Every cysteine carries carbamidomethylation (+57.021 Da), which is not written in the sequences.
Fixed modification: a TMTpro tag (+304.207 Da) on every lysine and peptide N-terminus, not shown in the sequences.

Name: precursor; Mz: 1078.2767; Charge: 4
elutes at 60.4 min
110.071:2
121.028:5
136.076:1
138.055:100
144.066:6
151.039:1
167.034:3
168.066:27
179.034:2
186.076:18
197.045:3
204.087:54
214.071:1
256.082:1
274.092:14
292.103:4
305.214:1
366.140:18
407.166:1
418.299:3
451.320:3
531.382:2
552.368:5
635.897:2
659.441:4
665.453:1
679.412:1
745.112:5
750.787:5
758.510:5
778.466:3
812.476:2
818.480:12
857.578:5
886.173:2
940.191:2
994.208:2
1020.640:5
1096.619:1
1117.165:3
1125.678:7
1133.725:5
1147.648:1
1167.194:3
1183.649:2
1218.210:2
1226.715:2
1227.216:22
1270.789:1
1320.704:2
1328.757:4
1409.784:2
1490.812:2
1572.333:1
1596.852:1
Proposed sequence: LLQVVYLHSNNITK plus an N-glycan near 2060 Da; its composition is open (90%)
Observed mass: 4309.078 Da
Peaks accounted for: 110.071 H immonium, 136.076 Y immonium, 138.055 HexNAc fragment oxonium, 144.066 HexNAc fragment oxonium, 168.066 HexNAc-2H2O oxonium, 186.076 HexNAc-H2O oxonium, 204.087 HexNAc oxonium, 274.092 NeuAc-H2O oxonium, 292.103 NeuAc oxonium, 305.214 intact tag, 366.140 HexHexNAc oxonium, 418.299 b1, 451.320 y1, 531.382 b2, 552.368 y2, 635.897 b8²⁺, 659.441 b3, 665.453 y3, 679.412 b9²⁺, 750.787 Y0³⁺, 758.510 b4, 818.480 Y1³⁺, 857.578 b5, 886.173 Y2³⁺, 940.191 Y3³⁺, 994.208 Y4³⁺, 1020.640 b6, 1125.678 Y0²⁺, 1133.725 b7, 1227.216 Y1²⁺, 1270.789 b8, 1328.757 Y2²⁺, 1409.784 Y3²⁺, 1490.812 Y4²⁺

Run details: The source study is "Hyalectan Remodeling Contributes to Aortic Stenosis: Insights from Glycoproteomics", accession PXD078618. Biological source: Homo sapiens. Experimental condition: material: aortic valve leaflet; extract: guanidine HCl extract, glycopeptide enriched (HILIC-Z); multiplexed groups: control valve, noncalcified and calcified regions of diseased valve, pooled reference. Proteolytic enzyme: trypsin. Fragmentation: HCD; instrument: Orbitrap Ascend.